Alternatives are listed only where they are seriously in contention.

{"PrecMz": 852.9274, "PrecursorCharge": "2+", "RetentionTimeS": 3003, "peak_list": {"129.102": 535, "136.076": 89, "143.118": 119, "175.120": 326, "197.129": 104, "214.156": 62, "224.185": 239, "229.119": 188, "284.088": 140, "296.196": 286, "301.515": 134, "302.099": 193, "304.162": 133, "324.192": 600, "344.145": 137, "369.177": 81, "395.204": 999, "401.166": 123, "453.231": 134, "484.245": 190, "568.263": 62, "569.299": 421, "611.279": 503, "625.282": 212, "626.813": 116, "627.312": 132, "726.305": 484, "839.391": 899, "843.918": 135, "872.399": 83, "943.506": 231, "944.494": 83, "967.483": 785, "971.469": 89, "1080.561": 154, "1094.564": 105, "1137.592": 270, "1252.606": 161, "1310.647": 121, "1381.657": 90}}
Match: [Gln->pyro-Glu]-QLVEDGIKLDTDGYR
Conf.: firm
Other candidates: n/a
Modified residues: cyclisation to pyroglutamate on the N-terminus
Theoretical neutral mass: 1703.8366 Da
Bond coverage: 10 of 14
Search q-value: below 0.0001
Neutral mass: 1703.840 Da
Residues whose order the peaks leave open: Q1-V3, T11-D12, G13-Y14
Peak identities: 175.120 [y1], 395.204 [y3], 611.279 [y5], 726.305 [y6], 839.391 [y7], 967.483 [y8], 484.245 [y8^2], 1080.561 [y9], 1137.592 [y10], 569.299 [y10^2], 1252.606 [y11], 626.813 [y11^2], 1381.657 [y12], 324.192 [b3], 453.231 [b4], 568.263 [b5], 625.282 [b6], 1094.564 [b10], 1310.647 [b12], 197.129 [a2], 296.196 [a3], 843.918 [prec-H2O^2], 229.119 [VE internal], 284.088 [EDG-H2O internal], 302.099 [EDG internal], 344.145 [VED internal], 401.166 [VEDG internal], 136.076 [imm(Y)], 627.312 [y11^2 iso1]

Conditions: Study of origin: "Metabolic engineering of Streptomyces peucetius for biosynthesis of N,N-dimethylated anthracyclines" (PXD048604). Species: Streptomyces peucetius subsp. caesius. Protease: trypsin. MS instrument: Q Exactive HF | fragmentation: HCD.